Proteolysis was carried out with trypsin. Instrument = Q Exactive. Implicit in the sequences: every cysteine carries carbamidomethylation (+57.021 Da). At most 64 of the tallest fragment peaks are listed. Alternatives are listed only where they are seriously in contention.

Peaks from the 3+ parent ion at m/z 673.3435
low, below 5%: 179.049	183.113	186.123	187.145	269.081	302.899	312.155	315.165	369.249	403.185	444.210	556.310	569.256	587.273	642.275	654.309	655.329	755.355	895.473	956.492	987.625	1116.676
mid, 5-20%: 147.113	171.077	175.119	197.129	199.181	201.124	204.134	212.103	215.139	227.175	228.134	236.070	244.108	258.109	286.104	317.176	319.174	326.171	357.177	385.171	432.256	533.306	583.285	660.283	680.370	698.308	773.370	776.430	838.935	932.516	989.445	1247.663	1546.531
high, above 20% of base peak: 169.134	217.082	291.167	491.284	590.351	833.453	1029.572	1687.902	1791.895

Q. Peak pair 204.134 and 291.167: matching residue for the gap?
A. Between the peaks lies a gap of 87.033, matching serine (S), for which the residue mass is 87.032.

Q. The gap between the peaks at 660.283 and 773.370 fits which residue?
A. The residue matching the gap of 113.087 is leucine or isoleucine (L/I), residue mass 113.084.

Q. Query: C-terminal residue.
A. K (lysine).

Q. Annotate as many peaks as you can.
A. [(147.11, "y1"), (204.13, "y2"), (291.17, "y3"), (491.28, "y5"), (590.35, "y6"), (776.43, "y7"), (833.45, "y8"), (932.52, "y9"), (1029.57, "y10"), (217.08, "b2"), (403.19, "b4"), (660.28, "b6"), (773.37, "b7"), (989.45, "b9"), (186.12, "y2-H2O"), (286.10, "b3-H2O"), (385.17, "b4-H2O"), (642.28, "b6-H2O"), (755.36, "b7-H2O"), (169.13, "PV-CO internal"), (183.11, "SI-H2O internal"), (187.15, "IT-CO internal"), (197.13, "PV internal"), (201.12, "SI internal"), (215.14, "IT internal"), (228.13, "VQ internal"), (244.11, "GW internal"), (258.11, "QE internal"), (312.16, "DPV internal"), (315.17, "SVQ internal"), (357.18, "VQE internal"), (444.21, "SVQE internal")]

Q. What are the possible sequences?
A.
* TDSVQEITDPVGWVSISGK | confident, 99%

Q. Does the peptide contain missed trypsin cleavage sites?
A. None were missed.

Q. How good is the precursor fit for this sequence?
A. The m/z calculates to 673.3407, so the error is +4.1 ppm.

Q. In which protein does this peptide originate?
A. Membrane protein insertase YidC (yidC, A0A0B7GU02, Treponema phagedenis), residues 260 to 278.